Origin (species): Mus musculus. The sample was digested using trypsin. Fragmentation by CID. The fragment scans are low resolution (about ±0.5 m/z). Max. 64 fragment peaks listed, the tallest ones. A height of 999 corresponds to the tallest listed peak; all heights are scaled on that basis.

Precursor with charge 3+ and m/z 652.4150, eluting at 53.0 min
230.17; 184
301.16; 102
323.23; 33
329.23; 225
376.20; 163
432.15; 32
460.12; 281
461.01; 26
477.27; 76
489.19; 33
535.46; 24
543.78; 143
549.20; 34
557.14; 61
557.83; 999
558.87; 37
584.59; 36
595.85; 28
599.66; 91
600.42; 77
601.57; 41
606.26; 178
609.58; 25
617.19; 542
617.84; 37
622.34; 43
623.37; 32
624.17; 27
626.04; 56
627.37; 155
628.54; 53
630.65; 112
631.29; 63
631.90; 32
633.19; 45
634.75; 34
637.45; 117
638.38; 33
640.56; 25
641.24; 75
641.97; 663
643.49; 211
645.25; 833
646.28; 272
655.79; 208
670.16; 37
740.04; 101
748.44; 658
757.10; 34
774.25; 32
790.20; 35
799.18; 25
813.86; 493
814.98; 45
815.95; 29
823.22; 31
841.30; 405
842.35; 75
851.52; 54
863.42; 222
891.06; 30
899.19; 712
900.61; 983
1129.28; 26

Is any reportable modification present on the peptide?
Yes, it bears a TMT 6/10/11-plex tag on the N-terminus, a TMT 6/10/11-plex tag on K6 and a TMT 6/10/11-plex tag on K12.

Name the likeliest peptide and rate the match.
1) [TMT6plex]-VMPLSK[TMT6plex]PVPATK[TMT6plex] (near certain)

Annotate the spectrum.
{"301.16": "a1", "329.23": "b1", "376.20": "y1", "432.15": "a2", "460.12": "b2", "461.01": "b2+i", "477.27": "y2", "557.14": "b3", "557.83": "b6(2+)", "599.66": "y7(2+)", "606.26": "b7(2+)", "627.37": "y4-18", "628.54": "y4-18+i", "643.49": "y8(2+)", "645.25": "y4", "646.28": "y4+i", "655.79": "b8(2+)", "740.04": "b10(2+)", "748.44": "y10(2+)", "813.86": "y11(2+)", "841.30": "y6", "842.35": "y6+i"}

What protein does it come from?
Kinesin-like protein KIF1A (Kif1a, P33173), residues 1105 to 1116.

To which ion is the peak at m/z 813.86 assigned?
The signal at m/z 813.86 corresponds to y11(2+), namely the last 11 residues (MPLSKPVPATK), charge 2+.